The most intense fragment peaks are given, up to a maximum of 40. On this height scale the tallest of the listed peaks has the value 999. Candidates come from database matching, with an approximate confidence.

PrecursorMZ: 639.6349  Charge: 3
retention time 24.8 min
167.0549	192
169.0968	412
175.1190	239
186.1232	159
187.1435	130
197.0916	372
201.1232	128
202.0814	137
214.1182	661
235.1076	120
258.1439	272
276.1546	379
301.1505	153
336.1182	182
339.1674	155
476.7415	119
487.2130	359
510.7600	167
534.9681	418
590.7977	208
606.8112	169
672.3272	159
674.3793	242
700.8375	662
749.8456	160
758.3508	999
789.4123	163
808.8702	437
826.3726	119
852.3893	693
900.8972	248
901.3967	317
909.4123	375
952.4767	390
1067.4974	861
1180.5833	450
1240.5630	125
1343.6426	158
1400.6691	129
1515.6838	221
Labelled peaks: 276.1546 is y2 +EK; 674.3793 is y5 +RLE; 789.4123 is y6 +D; 952.4767 is y7 +Y; 476.7415 is y7++; 1067.4974 is y8 +D; 1180.5833 is y9 +I; 590.7977 is y9++; 1343.6426 is y10 +Y; 672.3272 is y10++; 1400.6691 is y11 +G; 700.8375 is y11++; 1515.6838 is y12 +N[Deamidated]; 758.3508 is y12++; 808.8702 is y13++ +T; 852.3893 is y14++ +S; 909.4123 is y15++ +N; 214.1182 is b2 +VN; 301.1505 is b3 +S; 258.1439 is y2-H2O; 749.8456 is y12-NH3++; 900.8972 is y15-NH3++; 197.0916 is b2-NH3; 186.1232 is a2; 202.0814 is NS internal; 336.1182 is N[Deamidated]GY internal; 901.3967 is y15-NH3++ isotope
Best candidate: VNSTN[Deamidated]GYIDYDRLEEK, 0.99
Chemical formula: C82H125N21O32
Share of listed intensity explained: 77%
Cleavages seen: 12 of 15
Measured neutral mass: 1915.883 Da
Order not shown by the fragments: R12-E14, E15-K16

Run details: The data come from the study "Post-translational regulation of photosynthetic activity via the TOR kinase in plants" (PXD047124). Sample: Nicotiana benthamiana. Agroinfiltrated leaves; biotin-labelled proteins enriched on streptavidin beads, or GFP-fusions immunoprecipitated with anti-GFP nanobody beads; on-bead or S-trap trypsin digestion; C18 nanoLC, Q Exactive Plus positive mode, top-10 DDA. Sample details: material: leaf; treatment: biotin labelling; time: 30 min; extract: streptavidin enrichment of biotinylated proteins. The protease used was trypsin. Acquired with HCD fragmentation.